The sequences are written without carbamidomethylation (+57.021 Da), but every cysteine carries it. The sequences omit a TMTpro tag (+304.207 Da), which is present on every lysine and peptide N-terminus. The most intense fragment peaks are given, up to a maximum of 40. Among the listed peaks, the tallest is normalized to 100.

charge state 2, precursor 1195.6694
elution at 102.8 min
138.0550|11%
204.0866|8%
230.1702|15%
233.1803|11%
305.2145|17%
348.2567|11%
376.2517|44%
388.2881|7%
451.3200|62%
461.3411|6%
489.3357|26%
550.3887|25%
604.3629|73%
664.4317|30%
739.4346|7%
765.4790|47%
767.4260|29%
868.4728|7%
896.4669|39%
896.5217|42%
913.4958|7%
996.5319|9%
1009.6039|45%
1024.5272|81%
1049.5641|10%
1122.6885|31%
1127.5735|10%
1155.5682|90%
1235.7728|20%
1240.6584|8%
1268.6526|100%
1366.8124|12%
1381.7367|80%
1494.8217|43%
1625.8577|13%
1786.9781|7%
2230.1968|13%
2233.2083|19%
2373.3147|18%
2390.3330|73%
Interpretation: AIDYEQMLLLMTNVK, near certain
Mods: only the fixed ones | Cleavages seen: 14 of 14 | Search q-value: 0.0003
Peak assignments: whole tag (305.2145); a1 (348.2567); b1 (376.2517); y1 (451.3200); a2 (461.3411); b2 (489.3357); y2 (550.3887); b3 (604.3629); y3 (664.4317); a4 (739.4346); y4 (765.4790); b4 (767.4260); a5 (868.4728); b5 (896.4669); y5 (896.5217); a6 (996.5319); y6 (1009.6039); b6 (1024.5272); y7 (1122.6885); a7 (1127.5735); b7 (1155.5682); y8 (1235.7728); a8 (1240.6584); b8 (1268.6526); y9 (1366.8124); b9 (1381.7367); b10 (1494.8217); b11 (1625.8577); y12 (1786.9781); p (2390.3330)

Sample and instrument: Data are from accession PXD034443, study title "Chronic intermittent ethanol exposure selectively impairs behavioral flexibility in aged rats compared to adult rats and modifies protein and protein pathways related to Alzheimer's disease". Sample source (organism): Rattus norvegicus. The enzyme used for digestion was trypsin. Data were collected on Q Exactive HF.